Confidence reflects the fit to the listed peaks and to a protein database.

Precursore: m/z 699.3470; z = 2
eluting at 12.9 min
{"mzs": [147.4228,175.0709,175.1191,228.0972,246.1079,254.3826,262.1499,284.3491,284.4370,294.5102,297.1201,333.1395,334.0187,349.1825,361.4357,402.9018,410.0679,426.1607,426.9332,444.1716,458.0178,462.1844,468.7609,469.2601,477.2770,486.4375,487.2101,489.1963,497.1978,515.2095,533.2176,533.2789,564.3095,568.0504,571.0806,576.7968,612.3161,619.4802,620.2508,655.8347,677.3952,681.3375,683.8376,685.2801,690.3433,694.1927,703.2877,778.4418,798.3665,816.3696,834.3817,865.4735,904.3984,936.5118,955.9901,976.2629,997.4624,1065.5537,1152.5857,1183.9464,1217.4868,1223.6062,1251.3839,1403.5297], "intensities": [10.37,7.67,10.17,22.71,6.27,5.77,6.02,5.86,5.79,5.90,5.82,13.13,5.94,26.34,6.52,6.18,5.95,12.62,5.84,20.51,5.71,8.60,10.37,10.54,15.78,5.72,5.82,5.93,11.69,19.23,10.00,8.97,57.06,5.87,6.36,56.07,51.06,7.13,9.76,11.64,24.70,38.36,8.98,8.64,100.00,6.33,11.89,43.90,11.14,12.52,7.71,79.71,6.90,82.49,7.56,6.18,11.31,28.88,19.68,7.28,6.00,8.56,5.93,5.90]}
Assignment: SSASEASTISKSSR, very strong, 99%
Modifications: none | Formula: C54H96N18O25 | Mass error: +0.0 ppm | Stretches of unproven order: none
Assigned peaks: {"b2+": 175.0709, "y1+": 175.1191, "b3-H2O+": 228.0972, "b3+": 246.1079, "y2+": 262.1499, "b4+": 333.1395, "y3+": 349.1825, "b5-H2O+": 444.1716, "b5+": 462.1844, "y9++": 468.7609, "y9++ isotope": 469.2601, "y4+": 477.2770, "b6-H2O+": 515.2095, "b6+": 533.2176, "y10++": 533.2789, "y5+": 564.3095, "y11++": 576.7968, "y12++": 612.3161, "b7+": 620.2508, "y13++": 655.8347, "y6+": 677.3952, "prec-H2O++": 690.3433, "b8-H2O+": 703.2877, "y7+": 778.4418, "b9-H2O+": 816.3696, "b9+": 834.3817, "y8+": 865.4735, "y9+": 936.5118, "y10+": 1065.5537, "y11+": 1152.5857}

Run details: Experimental condition: run type: standard. MS/MS fragmentation: HCD. No biological sample was used; the peptides were synthesised.